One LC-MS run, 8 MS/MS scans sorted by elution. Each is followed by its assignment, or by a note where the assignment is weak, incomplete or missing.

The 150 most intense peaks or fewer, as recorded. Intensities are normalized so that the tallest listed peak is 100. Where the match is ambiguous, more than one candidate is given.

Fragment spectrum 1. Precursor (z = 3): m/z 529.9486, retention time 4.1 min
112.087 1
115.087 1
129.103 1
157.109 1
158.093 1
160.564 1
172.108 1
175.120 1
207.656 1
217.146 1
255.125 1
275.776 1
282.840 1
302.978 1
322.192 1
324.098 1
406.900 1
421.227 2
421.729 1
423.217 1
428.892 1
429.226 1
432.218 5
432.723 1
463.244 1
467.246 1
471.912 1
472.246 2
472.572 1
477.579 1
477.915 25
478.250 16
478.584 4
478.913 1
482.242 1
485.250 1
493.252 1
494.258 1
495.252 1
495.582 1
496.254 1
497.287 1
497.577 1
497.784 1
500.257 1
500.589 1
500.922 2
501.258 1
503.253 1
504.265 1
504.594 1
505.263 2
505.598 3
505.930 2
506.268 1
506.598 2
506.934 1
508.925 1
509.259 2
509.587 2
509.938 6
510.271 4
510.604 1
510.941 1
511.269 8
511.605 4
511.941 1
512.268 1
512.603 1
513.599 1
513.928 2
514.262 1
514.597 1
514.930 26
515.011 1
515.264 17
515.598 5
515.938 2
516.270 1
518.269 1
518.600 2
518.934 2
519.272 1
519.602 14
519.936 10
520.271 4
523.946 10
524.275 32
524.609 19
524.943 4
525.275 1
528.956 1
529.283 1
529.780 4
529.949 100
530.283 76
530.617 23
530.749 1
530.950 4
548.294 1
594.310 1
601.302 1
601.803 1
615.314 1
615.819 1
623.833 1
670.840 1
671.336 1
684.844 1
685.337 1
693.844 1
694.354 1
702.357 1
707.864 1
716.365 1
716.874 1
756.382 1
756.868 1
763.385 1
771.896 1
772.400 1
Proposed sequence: unidentified

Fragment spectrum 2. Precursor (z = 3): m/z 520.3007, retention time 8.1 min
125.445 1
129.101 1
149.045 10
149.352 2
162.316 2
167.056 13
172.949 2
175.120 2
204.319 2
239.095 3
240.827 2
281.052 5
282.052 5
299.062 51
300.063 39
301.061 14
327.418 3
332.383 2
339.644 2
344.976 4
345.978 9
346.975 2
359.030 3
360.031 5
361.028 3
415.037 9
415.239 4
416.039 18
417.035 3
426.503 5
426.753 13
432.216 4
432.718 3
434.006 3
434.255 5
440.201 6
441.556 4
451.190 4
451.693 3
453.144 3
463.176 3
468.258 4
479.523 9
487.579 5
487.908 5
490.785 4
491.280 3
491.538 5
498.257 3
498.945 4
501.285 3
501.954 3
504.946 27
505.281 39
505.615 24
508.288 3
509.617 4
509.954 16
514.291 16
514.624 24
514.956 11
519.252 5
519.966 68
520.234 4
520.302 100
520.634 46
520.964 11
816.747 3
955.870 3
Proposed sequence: unidentified

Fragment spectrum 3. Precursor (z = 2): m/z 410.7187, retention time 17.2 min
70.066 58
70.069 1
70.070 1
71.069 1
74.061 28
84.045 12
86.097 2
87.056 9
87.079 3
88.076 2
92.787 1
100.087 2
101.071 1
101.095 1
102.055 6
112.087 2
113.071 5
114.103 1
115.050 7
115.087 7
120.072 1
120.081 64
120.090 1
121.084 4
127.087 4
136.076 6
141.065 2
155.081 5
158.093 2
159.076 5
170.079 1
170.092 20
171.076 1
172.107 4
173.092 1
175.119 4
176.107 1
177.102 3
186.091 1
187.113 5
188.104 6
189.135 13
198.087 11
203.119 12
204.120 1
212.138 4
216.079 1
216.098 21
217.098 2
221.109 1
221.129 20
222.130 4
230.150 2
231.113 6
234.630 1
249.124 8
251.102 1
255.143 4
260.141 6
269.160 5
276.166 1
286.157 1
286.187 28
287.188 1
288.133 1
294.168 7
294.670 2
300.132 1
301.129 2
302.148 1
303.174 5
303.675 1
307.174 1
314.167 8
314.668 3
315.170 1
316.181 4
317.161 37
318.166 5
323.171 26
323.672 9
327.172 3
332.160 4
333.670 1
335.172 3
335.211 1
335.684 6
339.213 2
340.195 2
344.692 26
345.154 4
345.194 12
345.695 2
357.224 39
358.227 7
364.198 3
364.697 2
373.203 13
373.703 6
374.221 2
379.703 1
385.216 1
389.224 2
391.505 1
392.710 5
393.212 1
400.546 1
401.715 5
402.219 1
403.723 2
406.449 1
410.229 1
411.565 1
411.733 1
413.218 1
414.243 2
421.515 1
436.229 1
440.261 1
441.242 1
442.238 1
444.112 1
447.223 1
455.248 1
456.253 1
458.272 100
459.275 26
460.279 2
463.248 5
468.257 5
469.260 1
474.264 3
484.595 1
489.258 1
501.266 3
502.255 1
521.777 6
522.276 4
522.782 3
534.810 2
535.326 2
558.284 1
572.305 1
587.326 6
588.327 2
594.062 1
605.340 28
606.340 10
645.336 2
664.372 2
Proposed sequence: GGTFTAPR[Methyl]
Est. probability: 0.95
Modifications: methylation on R8
Formula: C36H57N11O11
Calculated monoisotopic mass: 819.4239 Da
Bonds covered: 6 of 7
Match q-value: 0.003
Protein: Protein LSM14 homolog A (LSM14A, Q8ND56)
Peak labels: 70.066 is imm(P); 71.069 is imm(P)+i; 74.061 is imm(T); 87.056 is a2; 115.050 is b2; 120.081 is imm(F); 121.084 is imm(F)+i; 141.065 is int. GT-H2O; 155.081 is int. TA-H2O; 159.076 is int. GT; 172.107 is y1-NH3; 173.092 is int. TA; 188.104 is a3; 189.135 is y1; 198.087 is b3-H2O; 216.098 is b3; 221.129 is y4-NH3^2; 231.113 is int. TF-H2O; 249.124 is int. TF; 269.160 is y2-NH3; 286.187 is y2; 287.188 is y2+i; 294.168 is y5-H2O^2; 294.670 is y5-H2O^2+i; 303.174 is y5^2; 303.675 is y5^2+i; 339.213 is y3-H2O; 340.195 is y3-NH3; 344.692 is y6-H2O^2; 345.154 is b4-H2O; 345.194 is y6-H2O^2+i; 345.695 is y6-H2O^2+2i; 357.224 is y3; 358.227 is y3+i; 373.203 is y7-H2O^2; 373.703 is y7-H2O^2+i; 401.715 is p-H2O^2; 402.219 is p-H2O^2+i; 440.261 is y4-H2O; 441.242 is y4-NH3; 458.272 is y4; 459.275 is y4+i; 460.279 is y4+2i; 587.326 is y5-H2O; 588.327 is y5-H2O+i; 605.340 is y5; 606.340 is y5+i

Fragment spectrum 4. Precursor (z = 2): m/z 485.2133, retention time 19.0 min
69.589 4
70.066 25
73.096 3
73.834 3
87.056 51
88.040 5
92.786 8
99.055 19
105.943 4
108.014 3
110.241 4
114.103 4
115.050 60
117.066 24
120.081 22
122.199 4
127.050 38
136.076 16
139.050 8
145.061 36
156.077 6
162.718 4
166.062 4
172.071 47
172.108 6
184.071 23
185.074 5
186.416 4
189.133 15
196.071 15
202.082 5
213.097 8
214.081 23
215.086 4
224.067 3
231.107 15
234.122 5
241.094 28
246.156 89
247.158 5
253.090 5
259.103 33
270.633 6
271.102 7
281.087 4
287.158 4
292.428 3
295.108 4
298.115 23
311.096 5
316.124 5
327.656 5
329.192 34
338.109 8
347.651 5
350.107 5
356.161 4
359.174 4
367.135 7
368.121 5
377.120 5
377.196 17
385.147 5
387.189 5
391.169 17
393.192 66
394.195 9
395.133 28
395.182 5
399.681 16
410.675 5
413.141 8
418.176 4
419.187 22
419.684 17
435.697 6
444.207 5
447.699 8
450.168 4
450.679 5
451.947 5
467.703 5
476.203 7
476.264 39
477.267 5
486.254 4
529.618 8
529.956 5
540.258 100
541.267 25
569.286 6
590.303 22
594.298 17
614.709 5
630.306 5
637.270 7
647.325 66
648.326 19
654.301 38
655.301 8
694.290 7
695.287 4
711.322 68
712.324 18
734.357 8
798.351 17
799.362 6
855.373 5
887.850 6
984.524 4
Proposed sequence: GGGSGNFM[Oxidation]GR[Methyl]
Est. probability: 0.99
Modifications: oxidation on M8 and methylation on R10
Formula: C38H60N14O14S
Calculated monoisotopic mass: 968.4134 Da
Bonds covered: 8 of 9
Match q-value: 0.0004
Protein: Heterogeneous nuclear ribonucleoprotein A3 (HNRNPA3, P51991)
Peak labels: 87.056 is a2; 115.050 is b2; 117.066 is int. GS-CO; 120.081 is imm(F); 127.050 is int. GS-H2O; 145.061 is int. GS; 172.071 is b3; 172.108 is y1-NH3; 184.071 is int. GGS-H2O; 185.074 is int. GGS-H2O+i; 189.133 is y1; 202.082 is int. GGS; 231.107 is a4; 241.094 is b4-H2O; 246.156 is y2; 247.158 is y2+i; 259.103 is b4; 295.108 is int. FM[Oxidation]; 298.115 is b5-H2O; 316.124 is b5; 327.656 is y5^2; 329.192 is y3-CH4SO; 347.651 is y6-NH3^2; 356.161 is y6^2; 391.169 is y7-NH3^2; 393.192 is y3; 394.195 is y3+i; 399.681 is y7^2; 413.141 is b6-NH3; 419.187 is y8-H2O^2; 447.699 is y9-H2O^2; 476.203 is p-H2O^2; 476.264 is y4-CH4SO; 477.267 is y4-CH4SO+i; 540.258 is y4; 541.267 is y4+i; 590.303 is y5-CH4SO; 637.270 is y5-NH3; 647.325 is y6-CH4SO; 648.326 is y6-CH4SO+i; 654.301 is y5; 655.301 is y5+i; 694.290 is y6-NH3; 695.287 is y6-NH3+i; 711.322 is y6; 712.324 is y6+i; 734.357 is y7-CH4SO; 798.351 is y7; 855.373 is y8

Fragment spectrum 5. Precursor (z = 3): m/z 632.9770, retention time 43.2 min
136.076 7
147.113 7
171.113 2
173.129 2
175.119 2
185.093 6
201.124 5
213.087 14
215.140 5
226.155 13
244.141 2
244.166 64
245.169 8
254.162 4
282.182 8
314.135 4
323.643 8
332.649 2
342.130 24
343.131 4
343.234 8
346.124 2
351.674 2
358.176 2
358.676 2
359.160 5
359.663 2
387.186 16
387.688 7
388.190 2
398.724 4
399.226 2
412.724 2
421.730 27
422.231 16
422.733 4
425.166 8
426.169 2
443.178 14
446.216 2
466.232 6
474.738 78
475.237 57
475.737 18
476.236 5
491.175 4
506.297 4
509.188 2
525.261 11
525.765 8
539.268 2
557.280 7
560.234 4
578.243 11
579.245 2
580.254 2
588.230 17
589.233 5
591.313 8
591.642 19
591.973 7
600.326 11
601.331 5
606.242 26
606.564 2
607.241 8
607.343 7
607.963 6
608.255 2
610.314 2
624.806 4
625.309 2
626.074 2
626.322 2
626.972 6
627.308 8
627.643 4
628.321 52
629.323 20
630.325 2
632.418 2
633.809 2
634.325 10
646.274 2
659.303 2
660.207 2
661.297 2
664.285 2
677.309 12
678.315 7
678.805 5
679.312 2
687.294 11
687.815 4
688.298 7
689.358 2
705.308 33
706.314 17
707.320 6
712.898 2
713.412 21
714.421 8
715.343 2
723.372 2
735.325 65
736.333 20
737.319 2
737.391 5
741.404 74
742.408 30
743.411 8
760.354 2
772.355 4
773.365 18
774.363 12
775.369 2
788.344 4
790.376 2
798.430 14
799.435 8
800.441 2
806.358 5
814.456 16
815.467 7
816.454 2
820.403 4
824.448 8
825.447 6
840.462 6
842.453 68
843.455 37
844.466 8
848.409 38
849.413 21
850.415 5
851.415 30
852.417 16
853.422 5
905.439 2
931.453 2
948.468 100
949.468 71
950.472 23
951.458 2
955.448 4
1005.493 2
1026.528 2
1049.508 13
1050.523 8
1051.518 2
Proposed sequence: no reliable match

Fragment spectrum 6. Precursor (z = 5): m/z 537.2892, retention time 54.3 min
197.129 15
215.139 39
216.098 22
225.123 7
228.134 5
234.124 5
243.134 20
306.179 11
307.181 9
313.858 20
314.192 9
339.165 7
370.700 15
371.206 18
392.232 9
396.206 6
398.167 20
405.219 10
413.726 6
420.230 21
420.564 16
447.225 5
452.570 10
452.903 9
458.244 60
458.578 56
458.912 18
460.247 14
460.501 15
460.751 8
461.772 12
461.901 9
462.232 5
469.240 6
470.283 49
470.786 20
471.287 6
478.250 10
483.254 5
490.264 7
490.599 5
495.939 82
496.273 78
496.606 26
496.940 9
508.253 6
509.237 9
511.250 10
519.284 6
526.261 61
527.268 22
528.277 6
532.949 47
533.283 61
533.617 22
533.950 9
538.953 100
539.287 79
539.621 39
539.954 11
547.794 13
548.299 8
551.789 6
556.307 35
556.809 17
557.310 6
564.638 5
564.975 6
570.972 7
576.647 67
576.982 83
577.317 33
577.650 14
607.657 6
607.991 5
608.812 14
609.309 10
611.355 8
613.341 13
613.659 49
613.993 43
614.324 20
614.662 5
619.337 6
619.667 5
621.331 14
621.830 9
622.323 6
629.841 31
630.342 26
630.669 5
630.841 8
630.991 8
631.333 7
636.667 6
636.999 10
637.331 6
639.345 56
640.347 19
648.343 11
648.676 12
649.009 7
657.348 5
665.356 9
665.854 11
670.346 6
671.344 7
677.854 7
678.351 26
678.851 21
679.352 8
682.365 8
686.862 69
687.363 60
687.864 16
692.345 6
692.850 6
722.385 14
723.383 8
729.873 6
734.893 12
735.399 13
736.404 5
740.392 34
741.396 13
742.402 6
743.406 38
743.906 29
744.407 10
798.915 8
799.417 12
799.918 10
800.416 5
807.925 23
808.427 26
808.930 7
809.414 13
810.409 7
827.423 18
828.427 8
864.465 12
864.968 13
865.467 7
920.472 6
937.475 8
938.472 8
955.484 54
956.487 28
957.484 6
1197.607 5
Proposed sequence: KPANDITSQLEINFGDLGRPGR[Methyl]GGR
Est. probability: 0.55
Could also be: KPANDITSQLEINFGDLGR[Methyl]PGRGGR - 0.35; KPANDITSQLEINFGDLGRPGRGGR[Methyl] - 0.05
These differ only in where the modification sits.
Protein: SERPINE1 mRNA-binding protein 1 (SERBP1, Q8NC51)
Peak labels for the first candidate: 197.129 is int. IT-H2O; 215.139 is int. IT; 216.098 is int. SQ; 225.123 is int. LE-H2O; 228.134 is int. IN; 243.134 is int. LE; 313.858 is y9^3; 314.192 is y9^3+i; 370.700 is b7^2; 371.206 is y11^3; 398.167 is int. PAND; 420.230 is y12^3; 420.564 is y12^3+i; 458.244 is y13^3; 458.578 is y13^3+i; 458.912 is y13^3+2i; 461.772 is y9-NH3^2; 469.240 is b9-H2O^2; 470.283 is y9^2; 470.786 is y9^2+i; 471.287 is y9^2+2i; 478.250 is b9^2; 495.939 is y14^3; 496.273 is y14^3+i; 496.606 is y14^3+2i; 496.940 is y14^3+3i; 508.253 is b5-H2O; 509.237 is b5-NH3; 511.250 is int. PANDI; 519.284 is y10-NH3^2; 526.261 is b5; 527.268 is b5+i; 538.953 is y15^3; 539.287 is y15^3+i; 539.621 is y15^3+2i; 539.954 is y15^3+3i; 547.794 is y11-NH3^2; 548.299 is y11-NH3^2+i; 556.307 is y11^2; 556.809 is y11^2+i; 557.310 is y11^2+2i; 576.647 is y16^3; 576.982 is y16^3+i; 577.317 is y16^3+2i; 577.650 is y16^3+3i; 619.337 is y17^3; 619.667 is y17^3+i; 621.331 is b6-H2O; 622.323 is b6-NH3; 629.841 is y12^2; 630.342 is y12^2+i; 630.841 is y12^2+2i; 639.345 is b6; 640.347 is b6+i; 648.343 is y18^3; 648.676 is y18^3+i; 649.009 is y18^3+2i; 677.854 is y13-H2O^2; 678.351 is y13-NH3^2; 678.851 is y13-NH3^2+i; 679.352 is y13-NH3^2+2i; 686.862 is y13^2; 687.363 is y13^2+i; 687.864 is y13^2+2i; 722.385 is b7-H2O; 723.383 is b7-H2O+i; 734.893 is y14-NH3^2; 735.399 is y14-NH3^2+i; 740.392 is b7; 741.396 is b7+i; 742.402 is b7+2i; 743.406 is y14^2; 743.906 is y14^2+i; 744.407 is y14^2+2i; 798.915 is y15-H2O^2; 799.417 is y15-NH3^2; 799.918 is y15-NH3^2+i; 800.416 is y15-NH3^2+2i; 807.925 is y15^2; 808.427 is y15^2+i; 808.930 is y15^2+2i; 809.414 is b8-H2O; 827.423 is b8; 828.427 is b8+i; 864.465 is y16^2; 864.968 is y16^2+i; 865.467 is y16^2+2i; 937.475 is b9-H2O; 938.472 is b9-H2O+i; 955.484 is b9; 956.487 is b9+i; 957.484 is b9+2i; 1197.607 is b11

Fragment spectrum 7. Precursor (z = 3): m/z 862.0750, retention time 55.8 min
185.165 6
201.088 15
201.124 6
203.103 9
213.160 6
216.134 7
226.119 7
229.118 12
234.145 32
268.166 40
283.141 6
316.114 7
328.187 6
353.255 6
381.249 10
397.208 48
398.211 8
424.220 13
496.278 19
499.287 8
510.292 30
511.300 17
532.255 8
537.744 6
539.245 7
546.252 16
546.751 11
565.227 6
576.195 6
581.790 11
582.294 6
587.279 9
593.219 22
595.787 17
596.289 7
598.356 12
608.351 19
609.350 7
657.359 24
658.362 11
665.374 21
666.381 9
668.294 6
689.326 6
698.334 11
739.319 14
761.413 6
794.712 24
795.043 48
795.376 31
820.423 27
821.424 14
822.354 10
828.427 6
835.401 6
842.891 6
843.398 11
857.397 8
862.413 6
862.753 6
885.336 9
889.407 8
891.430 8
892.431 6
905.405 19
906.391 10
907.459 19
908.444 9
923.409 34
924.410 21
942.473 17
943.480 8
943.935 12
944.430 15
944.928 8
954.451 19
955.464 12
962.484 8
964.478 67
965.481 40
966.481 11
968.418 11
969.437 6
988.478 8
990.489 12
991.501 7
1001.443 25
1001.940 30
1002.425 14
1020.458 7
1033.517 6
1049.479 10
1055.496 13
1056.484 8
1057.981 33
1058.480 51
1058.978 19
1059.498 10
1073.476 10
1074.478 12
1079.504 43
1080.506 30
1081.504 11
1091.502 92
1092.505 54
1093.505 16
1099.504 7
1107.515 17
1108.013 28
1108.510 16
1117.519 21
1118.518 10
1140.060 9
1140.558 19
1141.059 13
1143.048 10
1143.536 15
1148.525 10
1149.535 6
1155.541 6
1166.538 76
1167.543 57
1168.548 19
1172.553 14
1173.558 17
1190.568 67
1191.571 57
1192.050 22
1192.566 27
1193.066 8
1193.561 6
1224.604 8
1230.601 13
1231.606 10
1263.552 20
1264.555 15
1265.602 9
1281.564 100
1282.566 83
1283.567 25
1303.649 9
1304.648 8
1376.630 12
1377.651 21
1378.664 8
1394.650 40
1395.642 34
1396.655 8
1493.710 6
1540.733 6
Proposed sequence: unidentified

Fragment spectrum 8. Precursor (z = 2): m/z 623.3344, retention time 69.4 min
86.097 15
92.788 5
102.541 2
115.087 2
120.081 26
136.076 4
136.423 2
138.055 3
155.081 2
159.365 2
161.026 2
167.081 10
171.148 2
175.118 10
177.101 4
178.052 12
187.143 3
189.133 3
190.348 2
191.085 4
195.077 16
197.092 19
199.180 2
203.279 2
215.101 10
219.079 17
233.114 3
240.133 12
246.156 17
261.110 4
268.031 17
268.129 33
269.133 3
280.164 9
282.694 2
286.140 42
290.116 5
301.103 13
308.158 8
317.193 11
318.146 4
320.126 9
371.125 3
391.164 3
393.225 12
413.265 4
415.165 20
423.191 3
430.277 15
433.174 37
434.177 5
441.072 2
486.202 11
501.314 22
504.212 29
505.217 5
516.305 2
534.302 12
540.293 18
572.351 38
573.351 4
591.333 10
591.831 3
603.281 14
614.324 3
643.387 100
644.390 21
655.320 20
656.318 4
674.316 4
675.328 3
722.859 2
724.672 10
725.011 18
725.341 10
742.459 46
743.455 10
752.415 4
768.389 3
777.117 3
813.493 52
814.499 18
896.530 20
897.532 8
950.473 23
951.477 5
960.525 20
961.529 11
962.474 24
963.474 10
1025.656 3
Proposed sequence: MEDKVNVLQR[Methyl]
Est. probability: 0.30
Peak labels: 86.097 is imm(L/I); 189.133 is y1; 317.193 is y2; 430.277 is y3; 486.202 is b4-H2O; 504.212 is b4; 505.217 is b4+i; 603.281 is b5; 614.324 is p-H2O^2; 643.387 is y5; 644.390 is y5+i; 742.459 is y6

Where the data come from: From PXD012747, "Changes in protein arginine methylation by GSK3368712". The sample comes from Homo sapiens. The study asks how inhibiting Type I protein arginine methyltransferases with GSK3368712 changes arginine methylation in cancer cell lines. Cells were treated with DMSO, GSK3368712, the PRMT5 inhibitor GSK3203591 or both for 4 days. Methylated peptides were enriched with antibodies against monomethyl, asymmetric dimethyl and symmetric dimethyl arginine. Urea lysis, reduction, alkylation, trypsin digestion, C18 desalting; immunoaffinity enrichment (MethylScan) with mono-methyl, asymmetric and symmetric dimethyl arginine motif antibodies; STAGE tip cleanup, secondary trypsin digest; label-free LC-MS/MS on Orbitrap Fusion Lumos. Digestion of the proteins employed trypsin. Fragment ions were generated by HCD.